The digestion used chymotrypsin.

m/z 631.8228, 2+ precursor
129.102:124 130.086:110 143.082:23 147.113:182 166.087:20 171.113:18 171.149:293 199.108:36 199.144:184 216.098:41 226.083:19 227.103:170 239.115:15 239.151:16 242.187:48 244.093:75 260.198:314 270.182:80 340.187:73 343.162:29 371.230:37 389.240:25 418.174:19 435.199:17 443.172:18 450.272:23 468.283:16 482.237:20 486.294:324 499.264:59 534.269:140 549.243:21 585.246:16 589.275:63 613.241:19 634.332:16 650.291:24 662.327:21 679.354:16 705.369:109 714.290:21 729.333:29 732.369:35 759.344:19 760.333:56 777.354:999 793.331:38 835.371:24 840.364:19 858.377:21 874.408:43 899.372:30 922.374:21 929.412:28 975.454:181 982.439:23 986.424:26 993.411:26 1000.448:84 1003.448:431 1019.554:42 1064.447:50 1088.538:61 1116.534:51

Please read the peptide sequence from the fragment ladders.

Precursor m/z = 631.8228, charge = 2+, neutral mass = 1261.631 Da.

Starting from water plus a proton (19.018), the y series reads from the C-terminus:
y1 147.113: +128.095 = K
y2 260.198: +113.085 = L/I
y3 389.240: +129.042 = E
y4 486.294: +97.054 = P
y ion 1019.554: +533.260 = an unread stretch
Remaining mass between the last y ion and MH+: 243.08 = maybe D + Q, or E + N, or G + W; order not shown

Beginning at a proton (1.007), read the b ions from the N-terminus:
b2 244.093: +243.086 = maybe D + Q, or E + N, or G + W; order not shown
b3 343.162: +99.069 = V
b4 499.264: +156.102 = R
b5 662.327: +163.063 = Y
b6 777.354: +115.027 = D
b7 874.408: +97.054 = P
b8 1003.448: +129.040 = E
b9 1116.534: +113.086 = L/I
Delta (MH+ - H2O - last b): 128.09 = K

That gives {243.086}VRYDPELK; these steps do not settle the rest. Each L may be isoleucine.

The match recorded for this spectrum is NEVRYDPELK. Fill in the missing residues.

243.086 Da is NE, whose residues add up to 243.086.
The whole peptide comes to 1261.630 Da, against 1261.631 measured.

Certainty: 0.99
What each peak is:
129.102,y1-18
130.086,y1-17
147.113,y1
199.108,int PE-28
216.098,a2
226.083,b2-18
227.103,int PE
242.187,y2-18
244.093,b2
260.198,y2
340.187,int PEL
343.162,b3
371.230,y3-18
389.240,y3
435.199,int RYD
468.283,y4-18
482.237,b4-17
486.294,y4
499.264,b4
534.269,int VRYD
634.332,a5
662.327,b5
759.344,b6-18
760.333,b6-17
777.354,b6
874.408,b7
975.454,a8
986.424,b8-17
1003.448,b8
1019.554,y8
1088.538,a9
1116.534,b9